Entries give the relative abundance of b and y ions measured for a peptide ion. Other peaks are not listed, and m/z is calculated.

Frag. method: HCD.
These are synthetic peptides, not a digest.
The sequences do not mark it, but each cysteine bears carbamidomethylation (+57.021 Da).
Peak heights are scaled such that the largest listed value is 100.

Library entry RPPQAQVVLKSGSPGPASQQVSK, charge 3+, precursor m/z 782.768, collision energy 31
(147.11 10) "y(1)"
(234.14 27) "y(2)"
(254.16 4) "b(2)"
(333.21 9) "y(3)"
(339.69 10) "b(6)++"
(389.22 20) "b(7)++"
(422.73 7) "y(8)++"
(438.76 13) "b(8)++"
(461.27 5) "y(4)"
(495.30 13) "b(9)++"
(499.77 27) "y(10)++"
(543.28 3) "y(11)++"
(550.31 4) "b(5)"
(559.35 4) "b(10)++"
(589.33 4) "y(5)"
(602.86 21) "b(11)++"
(631.37 11) "b(12)++"
(674.89 25) "b(13)++"
(676.36 12) "y(6)"
(678.37 16) "b(6)"
(679.36 20) "y(14)++"
(723.41 3) "b(14)++"
(735.90 5) "y(15)++"
(751.93 14) "b(15)++"
(777.44 80) "b(7)"
(835.97 9) "b(17)++"
(844.45 17) "y(8)"
(876.51 67) "b(8)"
(879.49 6) "b(18)++"
(901.47 17) "y(9)"
(934.52 3) "y(19)++"
(943.52 10) "b(19)++"
(989.59 87) "b(9)"
(998.53 100) "y(10)"
(998.54 100) "y(20)++"
(1007.55 12) "b(20)++"
(1057.08 10) "b(21)++"
(1085.56 12) "y(11)"
(1095.60 6) "y(22)++"
(1100.60 4) "b(22)++"
(1117.68 8) "b(10)"
(1142.58 25) "y(12)"
(1229.61 46) "y(13)"
(1348.77 10) "b(13)"
(1357.71 10) "y(14)"
(1470.79 3) "y(15)"

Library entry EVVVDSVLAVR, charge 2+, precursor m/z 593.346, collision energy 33
(175.12 36) "y(1)"
(229.12 76) "b(2)"
(328.19 19) "b(3)"
(458.31 15) "y(4)"
(557.38 13) "y(5)"
(644.41 39) "y(6)"
(759.44 100) "y(7)"
(858.50 80) "y(8)"
(957.57 76) "y(9)"

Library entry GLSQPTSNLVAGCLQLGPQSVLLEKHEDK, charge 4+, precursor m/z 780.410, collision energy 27
(147.11 11) "y(1)"
(171.11 20) "b(2)"
(258.14 5) "b(3)"
(262.14 6) "y(2)"
(386.20 17) "b(4)"
(449.74 10) "y(7)++"
(656.34 10) "y(5)"
(665.35 5) "y(17)+++"
(671.34 7) "b(7)"
(711.88 22) "y(12)++"
(740.39 100) "y(13)++"
(785.38 20) "y(6)"
(796.94 58) "y(14)++"
(860.97 29) "y(15)++"
(879.46 11) "y(24)+++"
(898.46 43) "y(7)"
(911.81 21) "y(25)+++"
(917.51 35) "y(16)++"
(997.52 29) "y(17)++"
(997.53 29) "b(10)"
(1011.55 13) "y(8)"
(1026.03 54) "y(18)++"
(1061.55 51) "y(19)++"
(1111.09 9) "y(20)++"
(1197.65 7) "y(10)"
(1479.78 8) "y(13)"

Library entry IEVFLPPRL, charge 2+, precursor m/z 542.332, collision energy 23
(132.10 1) "y(1)"
(241.66 2) "y(4)++"
(243.13 56) "b(2)"
(288.20 1) "y(2)"
(298.20 2) "y(5)++"
(342.20 24) "b(3)"
(371.73 1) "y(6)++"
(385.26 2) "y(3)"
(421.27 8) "y(7)++"
(482.31 100) "y(4)"
(485.79 1) "y(8)++"
(489.27 21) "b(4)"
(595.39 30) "y(5)"
(602.35 16) "b(5)"
(742.46 46) "y(6)"
(841.53 50) "y(7)"
(952.56 1) "b(8)"
(970.57 5) "y(8)"

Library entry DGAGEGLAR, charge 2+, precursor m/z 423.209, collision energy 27
(173.06 38) "b(2)"
(175.12 11) "y(1)"
(244.09 12) "b(3)"
(246.16 10) "y(2)"
(273.16 2) "y(5)++"
(301.11 5) "b(4)"
(301.67 2) "y(6)++"
(337.19 5) "y(7)++"
(359.24 5) "y(3)"
(365.70 2) "y(8)++"
(416.26 70) "y(4)"
(430.16 2) "b(5)"
(545.30 27) "y(5)"
(602.33 100) "y(6)"
(673.36 24) "y(7)"
(730.38 10) "y(8)"

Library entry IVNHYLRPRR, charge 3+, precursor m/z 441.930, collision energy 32
(175.12 58) "y(1)"
(213.16 13) "b(2)"
(428.27 4) "y(3)"
(430.76 12) "y(6)++"
(499.29 18) "y(7)++"
(556.32 100) "y(8)++"
(605.85 77) "y(9)++"

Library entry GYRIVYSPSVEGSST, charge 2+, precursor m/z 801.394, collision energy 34
(120.07 25) "y(1)"
(207.10 55) "y(2)"
(221.09 4) "b(2)"
(294.13 4) "y(3)"
(351.15 3) "y(4)"
(377.19 45) "b(3)"
(420.22 5) "b(7)++"
(468.75 11) "b(8)++"
(480.19 11) "y(5)"
(490.28 19) "b(4)"
(512.27 10) "b(9)++"
(561.80 2) "b(10)++"
(579.26 3) "y(6)"
(589.35 53) "b(5)"
(654.83 3) "b(12)++"
(698.35 1) "b(13)++"
(752.41 74) "b(6)"
(763.35 17) "y(8)"
(839.44 100) "b(7)"
(850.38 4) "y(9)"
(936.49 3) "b(8)"
(1023.53 74) "b(9)"
(1122.59 51) "b(10)"
(1251.64 52) "b(11)"
(1308.66 26) "b(12)"
(1395.69 13) "b(13)"

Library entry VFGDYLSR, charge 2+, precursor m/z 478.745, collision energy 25
(175.12 1) "y(1)"
(247.14 21) "b(2)"
(262.15 2) "y(2)"
(304.17 2) "b(3)"
(355.68 1) "y(6)++"
(375.24 3) "y(3)"
(419.19 2) "b(4)"
(429.21 12) "y(7)++"
(538.30 11) "y(4)"
(582.26 1) "b(5)"
(653.33 6) "y(5)"
(695.34 1) "b(6)"
(710.35 100) "y(6)"
(857.42 28) "y(7)"

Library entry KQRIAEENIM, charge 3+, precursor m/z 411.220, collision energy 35
(150.06 100) "y(1)"
(207.13 1) "b(3)++"
(257.16 1) "b(2)"
(263.14 3) "y(2)"
(263.68 1) "b(4)++"
(299.20 3) "b(5)++"
(363.72 12) "b(6)++"
(413.26 4) "b(3)"
(428.24 25) "b(7)++"
(485.26 56) "b(8)++"
(526.35 2) "b(4)"
(541.80 2) "b(9)++"
(597.38 3) "b(5)"
(726.43 5) "b(6)"
(855.47 9) "b(7)"
(969.51 17) "b(8)"

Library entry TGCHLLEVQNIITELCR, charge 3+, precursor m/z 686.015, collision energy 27
(175.12 6) "y(1)"
(335.15 5) "y(2)"
(339.67 3) "y(5)++"
(396.21 3) "y(6)++"
(406.19 2) "b(7)++"
(448.23 14) "y(3)"
(455.73 5) "b(8)++"
(456.17 2) "b(4)"
(519.76 23) "b(9)++"
(569.25 5) "b(5)"
(573.80 2) "y(9)++"
(576.78 56) "b(10)++"
(577.28 48) "y(4)"
(633.32 26) "b(11)++"
(678.32 84) "y(5)"
(682.33 11) "b(6)"
(740.38 3) "b(13)++"
(791.41 100) "y(6)"
(811.38 21) "b(7)"
(904.49 9) "y(7)"
(910.45 21) "b(8)"
(1018.53 13) "y(8)"
(1038.50 14) "b(9)"
(1265.63 8) "b(11)"

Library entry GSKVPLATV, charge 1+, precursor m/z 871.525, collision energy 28
(219.13 1) "y(2)"
(273.16 8) "b(3)"
(290.17 4) "y(3)"
(372.22 29) "b(4)"
(403.26 1) "y(4)"
(469.28 3) "b(5)"
(500.31 100) "y(5)"
(582.36 8) "b(6)"
(599.38 7) "y(6)"
(653.40 20) "b(7)"
(727.47 2) "y(7)"
(754.45 12) "b(8)"

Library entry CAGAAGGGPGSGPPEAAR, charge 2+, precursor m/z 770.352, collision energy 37
(175.12 17) "y(1)"
(232.08 34) "b(2)"
(246.16 9) "y(2)"
(289.10 100) "b(3)"
(317.19 21) "y(3)"
(360.13 24) "b(4)"
(431.17 7) "b(5)"
(446.24 3) "y(4)"
(469.74 8) "y(10)++"
(498.25 3) "y(11)++"
(543.29 7) "y(5)"
(640.34 33) "y(6)"
(697.36 38) "y(7)"
(784.39 16) "y(8)"
(841.42 11) "y(9)"
(938.47 58) "y(10)"
(995.49 30) "y(11)"
(1052.51 38) "y(12)"
(1109.53 100) "y(13)"
(1180.57 59) "y(14)"
(1251.61 8) "y(15)"
(1308.63 23) "y(16)"